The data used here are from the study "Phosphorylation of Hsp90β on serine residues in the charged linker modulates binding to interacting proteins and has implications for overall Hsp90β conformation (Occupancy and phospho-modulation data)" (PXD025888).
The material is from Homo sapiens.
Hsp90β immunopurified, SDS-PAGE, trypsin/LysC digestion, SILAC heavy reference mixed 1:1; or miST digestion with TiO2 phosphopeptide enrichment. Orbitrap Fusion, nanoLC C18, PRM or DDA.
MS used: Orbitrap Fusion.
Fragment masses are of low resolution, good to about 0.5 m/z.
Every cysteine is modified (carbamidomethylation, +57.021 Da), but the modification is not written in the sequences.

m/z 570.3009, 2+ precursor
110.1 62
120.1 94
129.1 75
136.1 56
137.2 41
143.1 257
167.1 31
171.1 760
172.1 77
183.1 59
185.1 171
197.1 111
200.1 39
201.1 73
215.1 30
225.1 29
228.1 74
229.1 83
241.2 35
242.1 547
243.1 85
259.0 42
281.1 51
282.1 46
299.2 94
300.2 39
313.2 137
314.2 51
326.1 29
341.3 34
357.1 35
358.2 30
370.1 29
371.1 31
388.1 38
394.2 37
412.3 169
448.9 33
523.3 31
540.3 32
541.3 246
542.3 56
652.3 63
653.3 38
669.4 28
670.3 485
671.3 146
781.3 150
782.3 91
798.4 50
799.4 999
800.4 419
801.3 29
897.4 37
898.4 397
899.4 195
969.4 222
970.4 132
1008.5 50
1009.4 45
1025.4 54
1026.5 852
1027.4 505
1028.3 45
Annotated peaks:
185.1 y1 +R(+10.01)
299.2 y2 +N
412.3 y3 +L
541.3 y4 +E
670.3 y5 +E
799.4 y6 +E
898.4 y7 +V
969.4 y8 +A
1026.5 y9 +G
171.1 b2 +IG
242.1 b3 +A
341.3 b4 +V
167.1 y1-H2O
281.1 y2-H2O
394.2 y3-H2O
523.3 y4-H2O
652.3 y5-H2O
781.3 y6-H2O
1008.5 y9-H2O
143.1 a2
313.2 a4
542.3 y4+i
671.3 y5+i
800.4 y6+i
899.4 y7+i
970.4 y8+i
1027.4 y9+i
Top candidate: IGAVEEELNR(+10.01)
Est. probability: 99%
Alternatives: none close
Chemical formula: C41[13C]6H80N10[15N]4O18
Backbone bonds with an ion: 9 of 9
Taxon: Homo sapiens
Observed mass: 1138.587 Da